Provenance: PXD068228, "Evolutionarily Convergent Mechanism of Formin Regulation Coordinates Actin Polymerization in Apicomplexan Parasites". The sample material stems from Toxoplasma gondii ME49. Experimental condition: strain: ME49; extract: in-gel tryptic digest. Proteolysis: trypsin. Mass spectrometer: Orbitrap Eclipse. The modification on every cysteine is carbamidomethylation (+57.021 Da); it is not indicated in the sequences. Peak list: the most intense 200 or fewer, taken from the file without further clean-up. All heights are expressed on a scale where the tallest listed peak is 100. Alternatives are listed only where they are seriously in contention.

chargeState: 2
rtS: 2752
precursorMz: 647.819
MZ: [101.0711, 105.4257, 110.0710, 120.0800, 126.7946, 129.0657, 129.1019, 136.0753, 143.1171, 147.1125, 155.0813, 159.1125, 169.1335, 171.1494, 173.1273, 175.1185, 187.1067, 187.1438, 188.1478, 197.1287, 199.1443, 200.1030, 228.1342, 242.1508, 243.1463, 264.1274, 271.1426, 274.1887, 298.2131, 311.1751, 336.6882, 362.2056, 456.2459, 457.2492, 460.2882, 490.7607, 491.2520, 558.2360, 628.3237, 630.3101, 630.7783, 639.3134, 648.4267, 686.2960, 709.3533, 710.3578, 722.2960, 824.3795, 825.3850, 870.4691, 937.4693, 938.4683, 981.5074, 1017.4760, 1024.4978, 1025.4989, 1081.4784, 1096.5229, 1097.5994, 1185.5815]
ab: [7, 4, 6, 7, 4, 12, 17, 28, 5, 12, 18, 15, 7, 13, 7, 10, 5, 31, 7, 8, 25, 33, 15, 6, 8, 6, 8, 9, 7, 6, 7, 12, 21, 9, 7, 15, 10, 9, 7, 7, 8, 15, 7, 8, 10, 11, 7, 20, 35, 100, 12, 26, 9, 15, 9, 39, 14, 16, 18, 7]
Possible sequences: {"AGAASLDAFESQK": 0.99}
Monoisotopic mass: 1293.6201 Da
Matched intensity: 23%
Bond coverage: 9 of 12
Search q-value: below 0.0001
From protein: Symplekin C-terminal domain-containing protein (TGME49_247330, S8ERS2)
Organism: Toxoplasma gondii
Measured neutral mass: 1293.623 Da
Order not shown by the fragments: A1-G2, A8-F9, S11-Q12
Marked peaks: a_2 (101.0711) | immonium F (120.0800) | b_2 (129.0657) | y_1-18 (129.1019) | y_1 (147.1125) | b_3 (200.1030) | a_4 (243.1463) | b_4 (271.1426) | y_3 (362.2056) | y_4 (491.2520) | prec-17(2+) (639.3134) | y_6 (709.3533) | y_7 (824.3795) | y_8 (937.4693) | y_9 (1024.4978)